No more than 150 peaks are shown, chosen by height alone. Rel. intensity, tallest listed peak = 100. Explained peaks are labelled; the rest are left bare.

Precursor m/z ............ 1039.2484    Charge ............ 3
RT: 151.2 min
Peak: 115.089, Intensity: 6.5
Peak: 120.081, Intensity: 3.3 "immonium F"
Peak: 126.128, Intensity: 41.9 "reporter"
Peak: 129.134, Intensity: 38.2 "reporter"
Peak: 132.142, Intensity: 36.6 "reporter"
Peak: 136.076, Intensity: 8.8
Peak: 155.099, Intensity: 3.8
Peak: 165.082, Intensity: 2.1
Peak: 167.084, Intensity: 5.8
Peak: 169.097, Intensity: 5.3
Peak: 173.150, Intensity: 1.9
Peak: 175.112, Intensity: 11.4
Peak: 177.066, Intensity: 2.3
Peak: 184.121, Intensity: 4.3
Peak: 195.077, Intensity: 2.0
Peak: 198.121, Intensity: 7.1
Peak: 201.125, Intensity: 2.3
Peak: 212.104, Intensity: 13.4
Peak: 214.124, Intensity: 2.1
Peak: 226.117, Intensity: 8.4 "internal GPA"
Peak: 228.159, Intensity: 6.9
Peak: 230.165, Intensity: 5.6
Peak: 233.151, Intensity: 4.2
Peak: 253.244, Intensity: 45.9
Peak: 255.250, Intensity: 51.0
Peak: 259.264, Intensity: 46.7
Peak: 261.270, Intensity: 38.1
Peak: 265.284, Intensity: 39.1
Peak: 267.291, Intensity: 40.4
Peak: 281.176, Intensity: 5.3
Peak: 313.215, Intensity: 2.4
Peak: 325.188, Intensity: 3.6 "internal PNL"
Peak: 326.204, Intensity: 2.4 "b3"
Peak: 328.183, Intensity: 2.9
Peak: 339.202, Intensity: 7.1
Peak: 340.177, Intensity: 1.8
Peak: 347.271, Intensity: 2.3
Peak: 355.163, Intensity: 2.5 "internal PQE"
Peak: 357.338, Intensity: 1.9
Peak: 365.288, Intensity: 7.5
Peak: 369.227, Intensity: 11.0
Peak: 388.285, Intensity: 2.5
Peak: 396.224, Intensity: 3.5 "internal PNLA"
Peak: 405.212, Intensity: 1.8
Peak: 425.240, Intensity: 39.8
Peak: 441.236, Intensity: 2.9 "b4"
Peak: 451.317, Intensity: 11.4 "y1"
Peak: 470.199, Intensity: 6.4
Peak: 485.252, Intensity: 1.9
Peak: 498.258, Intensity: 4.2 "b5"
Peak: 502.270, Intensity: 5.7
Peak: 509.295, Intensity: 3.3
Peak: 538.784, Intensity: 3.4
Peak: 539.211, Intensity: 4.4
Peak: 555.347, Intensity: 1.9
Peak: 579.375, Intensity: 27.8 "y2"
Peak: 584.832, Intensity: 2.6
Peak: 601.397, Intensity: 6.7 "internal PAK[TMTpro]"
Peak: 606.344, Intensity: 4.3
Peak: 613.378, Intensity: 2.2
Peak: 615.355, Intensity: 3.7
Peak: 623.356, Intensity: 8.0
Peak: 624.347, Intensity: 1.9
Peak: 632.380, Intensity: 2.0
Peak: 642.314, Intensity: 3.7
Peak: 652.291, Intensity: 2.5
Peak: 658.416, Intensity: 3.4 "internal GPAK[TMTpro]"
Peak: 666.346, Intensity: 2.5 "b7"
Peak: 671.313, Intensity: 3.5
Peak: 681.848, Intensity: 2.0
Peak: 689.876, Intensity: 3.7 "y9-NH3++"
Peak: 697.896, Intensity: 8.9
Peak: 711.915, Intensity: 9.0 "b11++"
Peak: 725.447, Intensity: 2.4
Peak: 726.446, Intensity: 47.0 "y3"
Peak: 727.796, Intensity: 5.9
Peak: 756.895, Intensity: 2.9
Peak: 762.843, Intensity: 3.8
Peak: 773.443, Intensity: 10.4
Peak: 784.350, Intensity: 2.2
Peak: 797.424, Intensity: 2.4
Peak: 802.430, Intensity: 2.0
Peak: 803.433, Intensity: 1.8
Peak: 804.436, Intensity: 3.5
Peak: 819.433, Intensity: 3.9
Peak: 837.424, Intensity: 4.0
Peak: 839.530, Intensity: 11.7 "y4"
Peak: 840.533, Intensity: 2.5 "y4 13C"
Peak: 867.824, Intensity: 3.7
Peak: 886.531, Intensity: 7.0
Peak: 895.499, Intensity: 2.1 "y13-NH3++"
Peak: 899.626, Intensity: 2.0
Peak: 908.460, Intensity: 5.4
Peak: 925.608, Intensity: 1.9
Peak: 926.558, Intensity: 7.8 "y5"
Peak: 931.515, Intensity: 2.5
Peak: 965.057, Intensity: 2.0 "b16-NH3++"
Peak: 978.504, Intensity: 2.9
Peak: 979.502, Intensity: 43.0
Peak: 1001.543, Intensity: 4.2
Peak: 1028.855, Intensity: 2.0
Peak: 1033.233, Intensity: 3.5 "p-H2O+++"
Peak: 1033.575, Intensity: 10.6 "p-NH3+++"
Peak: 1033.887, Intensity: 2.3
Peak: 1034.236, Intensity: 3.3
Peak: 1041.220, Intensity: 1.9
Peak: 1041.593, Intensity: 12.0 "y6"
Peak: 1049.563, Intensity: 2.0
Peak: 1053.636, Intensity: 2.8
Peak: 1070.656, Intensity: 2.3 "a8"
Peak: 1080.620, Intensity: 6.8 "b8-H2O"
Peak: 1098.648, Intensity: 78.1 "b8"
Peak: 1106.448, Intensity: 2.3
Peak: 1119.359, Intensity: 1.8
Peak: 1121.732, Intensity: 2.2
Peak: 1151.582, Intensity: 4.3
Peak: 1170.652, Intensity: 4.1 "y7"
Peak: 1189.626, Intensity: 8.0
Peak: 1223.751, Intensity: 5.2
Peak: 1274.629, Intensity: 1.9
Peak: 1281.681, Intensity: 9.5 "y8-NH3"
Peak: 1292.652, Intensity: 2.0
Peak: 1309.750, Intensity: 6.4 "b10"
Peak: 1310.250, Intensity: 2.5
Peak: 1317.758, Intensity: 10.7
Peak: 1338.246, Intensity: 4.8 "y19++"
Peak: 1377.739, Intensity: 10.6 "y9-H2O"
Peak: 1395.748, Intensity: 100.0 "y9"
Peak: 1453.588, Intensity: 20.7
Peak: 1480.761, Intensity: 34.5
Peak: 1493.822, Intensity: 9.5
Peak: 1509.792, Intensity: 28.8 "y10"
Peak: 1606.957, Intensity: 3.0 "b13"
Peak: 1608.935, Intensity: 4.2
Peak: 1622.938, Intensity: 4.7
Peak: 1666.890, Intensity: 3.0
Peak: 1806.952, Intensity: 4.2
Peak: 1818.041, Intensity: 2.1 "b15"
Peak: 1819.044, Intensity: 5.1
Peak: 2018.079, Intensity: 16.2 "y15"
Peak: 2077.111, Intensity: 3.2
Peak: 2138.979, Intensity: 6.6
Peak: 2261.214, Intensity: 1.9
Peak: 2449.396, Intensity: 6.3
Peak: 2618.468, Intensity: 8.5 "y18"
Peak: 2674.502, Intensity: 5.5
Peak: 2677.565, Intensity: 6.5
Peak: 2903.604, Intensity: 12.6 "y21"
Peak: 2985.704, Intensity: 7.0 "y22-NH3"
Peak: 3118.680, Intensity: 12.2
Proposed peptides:
1. [Acetyl]-AVLDGPAK[TMTpro]PNLALNPQEDSLFQK[TMTpro]	secure, 99%
Mods: acetylation on the N-terminus, a TMTpro tag on K8 and a TMTpro tag on K23
Formula: C128[13C]14H229N31[15N]4O42
Theoretical neutral mass: 3114.7210 Da
Error: +0.7 ppm
Cleavages seen: 18 of 22
Source protein: MKI67 FHA domain-interacting nucleolar phosphoprotein (Nifk, G3H134)
Protein positions: 2-24
Observed mass: 3114.723 Da

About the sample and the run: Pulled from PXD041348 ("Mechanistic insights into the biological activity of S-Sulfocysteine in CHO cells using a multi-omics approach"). Sample: Cricetulus griseus. Recorded for this sample: run type: fraction series; strain: CHO-K1 GS; material: cells; extract: tryptic peptides, high pH reversed-phase fraction; fraction: fraction 3. Cleaved with trypsin. Measured on timsTOF Pro.